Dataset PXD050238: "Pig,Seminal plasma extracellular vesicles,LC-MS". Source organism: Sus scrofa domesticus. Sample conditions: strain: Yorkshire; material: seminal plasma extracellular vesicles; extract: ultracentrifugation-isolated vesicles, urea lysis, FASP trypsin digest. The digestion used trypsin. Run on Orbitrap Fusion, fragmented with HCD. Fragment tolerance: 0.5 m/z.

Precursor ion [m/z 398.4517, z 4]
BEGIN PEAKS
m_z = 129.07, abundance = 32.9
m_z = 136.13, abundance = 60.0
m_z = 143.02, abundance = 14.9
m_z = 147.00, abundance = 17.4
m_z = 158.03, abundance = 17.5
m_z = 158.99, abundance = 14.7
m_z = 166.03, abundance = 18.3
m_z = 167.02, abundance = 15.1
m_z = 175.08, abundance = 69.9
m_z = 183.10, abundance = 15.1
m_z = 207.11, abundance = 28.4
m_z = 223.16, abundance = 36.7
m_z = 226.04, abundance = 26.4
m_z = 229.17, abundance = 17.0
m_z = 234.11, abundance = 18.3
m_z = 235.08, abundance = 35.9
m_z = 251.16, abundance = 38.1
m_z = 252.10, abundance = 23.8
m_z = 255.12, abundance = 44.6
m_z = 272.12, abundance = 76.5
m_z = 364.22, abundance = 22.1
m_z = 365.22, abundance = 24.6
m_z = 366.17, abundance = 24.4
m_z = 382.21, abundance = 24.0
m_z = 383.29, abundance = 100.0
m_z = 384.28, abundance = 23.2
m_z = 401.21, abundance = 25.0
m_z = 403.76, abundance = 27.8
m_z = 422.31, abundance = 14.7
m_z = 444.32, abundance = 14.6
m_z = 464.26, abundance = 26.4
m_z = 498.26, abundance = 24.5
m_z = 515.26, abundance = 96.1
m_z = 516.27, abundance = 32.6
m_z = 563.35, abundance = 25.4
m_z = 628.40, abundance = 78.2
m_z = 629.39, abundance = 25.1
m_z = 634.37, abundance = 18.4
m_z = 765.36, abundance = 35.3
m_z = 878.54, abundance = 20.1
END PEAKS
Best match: NSM[Oxidation]NHIIHIDQPR - 99%
PTMs: oxidation on M3 | Precursor error: +2.8 ppm | Bonds covered: 7 of 12 | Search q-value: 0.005
Ions assigned:
158.03  y1-NH3+
175.08  y1+
272.12  y2+
382.21  y3-H2O+
383.29  y6++
464.26  y11+++
498.26  y4-NH3+
515.26  y4+
516.27  y4+ isotope
628.40  y5+
629.39  y5+ isotope
765.36  y6+
878.54  y7+